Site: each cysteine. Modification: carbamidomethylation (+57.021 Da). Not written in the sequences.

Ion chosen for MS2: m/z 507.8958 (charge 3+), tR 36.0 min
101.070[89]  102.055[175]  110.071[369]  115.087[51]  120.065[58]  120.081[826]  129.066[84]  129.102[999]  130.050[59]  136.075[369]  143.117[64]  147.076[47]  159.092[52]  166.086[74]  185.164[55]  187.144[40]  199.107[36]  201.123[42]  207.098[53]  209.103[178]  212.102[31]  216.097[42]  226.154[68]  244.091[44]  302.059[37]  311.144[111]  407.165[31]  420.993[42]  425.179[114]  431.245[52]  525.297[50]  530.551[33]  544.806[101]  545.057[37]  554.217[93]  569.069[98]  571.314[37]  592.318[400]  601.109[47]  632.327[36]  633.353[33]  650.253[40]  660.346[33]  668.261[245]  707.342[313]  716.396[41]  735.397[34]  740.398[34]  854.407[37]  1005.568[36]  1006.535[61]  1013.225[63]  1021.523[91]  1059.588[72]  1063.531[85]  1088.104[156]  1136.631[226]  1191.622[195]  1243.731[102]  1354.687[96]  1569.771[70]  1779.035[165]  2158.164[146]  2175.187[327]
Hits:
* HASEENFDGNRVF (prob. 99%)
Mods: none
Elemental formula: C65H92N20O23
Theoretical neutral mass: 1520.6644 Da
Share of listed intensity explained: 37%
Backbone bonds with an ion: 7 of 12
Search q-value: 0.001
Source protein: Carboxypeptidase B (Cpb1, B2RS76)
Protein positions: 14-26
Measured neutral mass: 1520.666 Da
Fragment annotation: 102.055 immonium E, 110.071 immonium H, 120.081 immonium F, 166.086 y1, 209.103 b2, 407.165 b4-18, 425.179 b4, 554.217 b5, 592.318 y5, 650.253 b6-18, 668.261 b6, 707.342 y6, 854.407 y7

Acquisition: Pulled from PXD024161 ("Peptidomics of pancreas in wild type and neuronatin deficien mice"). Source species: Mus musculus. Pancreas biopsies (~20 mg) homogenised in 6 M guanidine HCl, acetonitrile precipitation, HLB solid phase extraction, reduction and alkylation; nano LC on Ultimate 3000 with Q Exactive Plus Orbitrap, identification with Peaks against mouse SwissProt. Recorded for this sample: material: pancreas; extract: peptides, guanidine HCl extraction and solid phase extraction, reduced and alkylated. Peptides analyzed as is, no protease digest.